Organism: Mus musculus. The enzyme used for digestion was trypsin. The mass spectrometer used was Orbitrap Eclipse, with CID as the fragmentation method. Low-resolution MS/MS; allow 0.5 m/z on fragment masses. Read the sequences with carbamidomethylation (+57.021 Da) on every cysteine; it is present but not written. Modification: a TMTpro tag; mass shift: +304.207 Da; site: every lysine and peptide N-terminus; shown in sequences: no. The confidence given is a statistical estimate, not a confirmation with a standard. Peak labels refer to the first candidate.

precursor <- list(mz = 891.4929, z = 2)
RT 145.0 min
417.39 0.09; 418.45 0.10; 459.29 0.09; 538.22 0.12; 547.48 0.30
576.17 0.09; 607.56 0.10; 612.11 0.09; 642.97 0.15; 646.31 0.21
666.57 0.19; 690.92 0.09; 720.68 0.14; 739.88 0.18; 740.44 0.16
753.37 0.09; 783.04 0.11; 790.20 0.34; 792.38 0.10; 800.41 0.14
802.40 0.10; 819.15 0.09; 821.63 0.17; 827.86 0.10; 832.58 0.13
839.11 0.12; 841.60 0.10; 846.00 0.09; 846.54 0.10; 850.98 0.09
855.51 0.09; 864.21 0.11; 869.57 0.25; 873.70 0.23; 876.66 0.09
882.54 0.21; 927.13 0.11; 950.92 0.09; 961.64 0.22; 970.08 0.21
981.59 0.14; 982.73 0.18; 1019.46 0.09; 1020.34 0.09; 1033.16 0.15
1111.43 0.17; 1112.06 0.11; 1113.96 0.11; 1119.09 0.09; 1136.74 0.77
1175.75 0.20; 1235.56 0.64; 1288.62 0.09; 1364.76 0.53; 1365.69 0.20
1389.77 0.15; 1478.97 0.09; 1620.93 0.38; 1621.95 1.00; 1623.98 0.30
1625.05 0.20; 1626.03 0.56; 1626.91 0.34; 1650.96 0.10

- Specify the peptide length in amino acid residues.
  Number of residues: 12.

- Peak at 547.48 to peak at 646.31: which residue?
  gap=98.83; residue=valine (V); residue mass=99.07

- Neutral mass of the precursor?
  First m/z − 1.00728, then × 2: 1780.971 Da.

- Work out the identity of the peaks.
  607.56 -> y_5, 720.68 -> y_6, 821.63 -> y_7, 1136.74 -> y_9, 1235.56 -> y_10, 1364.76 -> y_11, 418.45 -> b_1, 547.48 -> b_2, 646.31 -> b_3, 832.58 -> b_4, 961.64 -> b_5, 1175.75 -> b_7, 1389.77 -> b_9, 882.54 -> p-H2O++, 1365.69 -> y_11 isotope

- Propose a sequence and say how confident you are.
  #1 LEVWETLLTSMR | 0.99

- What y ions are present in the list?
  y5, y6, y7, y9, y10 and y11.

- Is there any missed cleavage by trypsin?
  Zero missed sites.

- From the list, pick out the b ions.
  b1, b2, b3, b4, b5, b7 and b9.

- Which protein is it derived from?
  Aryl-hydrocarbon-interacting protein-like 1 (Aipl1, Q924K1), residues 69 to 80.